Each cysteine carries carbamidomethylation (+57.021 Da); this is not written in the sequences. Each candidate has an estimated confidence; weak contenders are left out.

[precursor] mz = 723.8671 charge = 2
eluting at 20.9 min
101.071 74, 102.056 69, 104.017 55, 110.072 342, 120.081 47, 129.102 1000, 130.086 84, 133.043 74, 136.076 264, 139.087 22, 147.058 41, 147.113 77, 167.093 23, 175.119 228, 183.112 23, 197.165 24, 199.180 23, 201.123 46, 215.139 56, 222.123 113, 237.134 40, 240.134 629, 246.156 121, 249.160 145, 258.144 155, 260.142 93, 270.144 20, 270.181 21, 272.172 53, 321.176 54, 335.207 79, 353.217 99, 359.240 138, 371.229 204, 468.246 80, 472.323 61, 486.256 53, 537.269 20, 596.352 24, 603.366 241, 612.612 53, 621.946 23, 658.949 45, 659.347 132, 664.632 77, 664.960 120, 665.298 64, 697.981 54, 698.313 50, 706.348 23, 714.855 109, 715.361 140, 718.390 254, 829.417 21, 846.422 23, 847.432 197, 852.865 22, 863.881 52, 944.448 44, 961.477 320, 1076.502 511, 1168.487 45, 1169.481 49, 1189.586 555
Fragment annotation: 240.134 = b2-H2O | 1189.586 = y10 | 1076.502 = y9 | 961.477 = y8 | 718.390 = y6 | 603.366 = y5 | 175.119 = y1 | 371.229 = b3 | 847.432 = y7 | 258.144 = b2 | 715.361 = p-H2O 2+ M+1 | 359.240 = y3 | 659.347 = y11 2+ | 246.156 = y2 | 714.855 = p-H2O 2+ | 353.217 = b3-H2O | 468.246 = b4-H2O | 102.056 = a1 | 472.323 = y4 | 486.256 = b4 | 944.448 = y8-NH3 | 829.417 = y7-H2O
Suggested sequence: EKLDNEDMIIAR, probability 0.99
Share of listed intensity explained: 55%; Backbone bonds with an ion: 11 of 11; Protein: Cilia- and flagella- associated protein 210 (CFAP210, Q0VFZ6); Observed mass: 1445.720 Da

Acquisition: The material is from Homo sapiens. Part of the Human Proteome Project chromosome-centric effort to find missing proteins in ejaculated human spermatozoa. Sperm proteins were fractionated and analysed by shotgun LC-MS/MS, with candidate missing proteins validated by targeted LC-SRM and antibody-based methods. Experimental condition: material: ejaculated spermatozoa. Protease used: trypsin. Fragmentation: HCD.